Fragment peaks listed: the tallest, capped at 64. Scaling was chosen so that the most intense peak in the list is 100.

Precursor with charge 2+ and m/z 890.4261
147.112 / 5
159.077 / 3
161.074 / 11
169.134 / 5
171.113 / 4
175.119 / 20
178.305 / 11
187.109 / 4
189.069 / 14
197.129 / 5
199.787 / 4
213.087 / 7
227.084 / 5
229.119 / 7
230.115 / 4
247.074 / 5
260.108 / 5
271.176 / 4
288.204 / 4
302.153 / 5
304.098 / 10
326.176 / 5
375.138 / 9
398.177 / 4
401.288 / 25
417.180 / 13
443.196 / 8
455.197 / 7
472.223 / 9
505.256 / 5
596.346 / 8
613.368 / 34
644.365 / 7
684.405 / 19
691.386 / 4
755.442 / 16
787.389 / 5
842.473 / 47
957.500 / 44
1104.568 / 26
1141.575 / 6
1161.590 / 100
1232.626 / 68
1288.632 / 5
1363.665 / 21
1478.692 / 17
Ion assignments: y1 +R 175.12; y2 +I 288.20; y3 +I 401.29; y5 +PD 613.37; y6 +A 684.41; y7 +A 755.44; y8 +S 842.47; y9 +D 957.50; y10 +F 1104.57; y11 +G 1161.59; y12 +A 1232.63; y13 +M 1363.67; y14 +D 1478.69; b2 +GM 189.07; b3 +L 302.15; b4 +D 417.18; y2-NH3 271.18; y5-NH3 596.35; y15-H2O^2+ 787.39; a2 161.07; SA internal 159.08; PD internal 213.09; LD internal 229.12; SAA internal 230.12; DM internal 247.07; MAG internal 260.11
Proposed sequence: GMLDMAGFDSAAPDIIR
Match confidence: firm
Alternative assignments: n/a
Modified residues: none
Calculated mass: 1778.8331 Da
Error: +2.5 ppm
Matched intensity: 81%

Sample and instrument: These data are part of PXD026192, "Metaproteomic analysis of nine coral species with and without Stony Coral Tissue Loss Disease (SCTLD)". For digestion, trypsin was used. The experiment used Orbitrap Fusion Lumos as its mass spectrometer.